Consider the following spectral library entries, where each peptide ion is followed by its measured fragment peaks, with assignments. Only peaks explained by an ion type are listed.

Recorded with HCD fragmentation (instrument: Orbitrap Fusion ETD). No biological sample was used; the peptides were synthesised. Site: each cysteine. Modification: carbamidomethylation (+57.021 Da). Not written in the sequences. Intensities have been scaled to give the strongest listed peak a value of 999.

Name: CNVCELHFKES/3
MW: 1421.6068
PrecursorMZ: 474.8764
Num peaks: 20
102.055 185 immonium E
106.049 103 y1+
110.071 999 immonium H
120.081 912 immonium F
133.043 736 a1+
217.081 262 y2-H2O+
258.054 183 b2-NH3+
275.080 329 b2+
324.159 116 y5++
357.123 110 b3-NH3+
363.189 121 y3+
374.147 119 b3+
436.213 172 y7-H2O++
468.876 197 parent-H2O+++
469.201 170 parent-NH3+++
510.259 246 y4+
525.236 548 y8++
574.775 356 y9++
647.311 279 y5+
1049.468 108 y8+
Match probability: 99%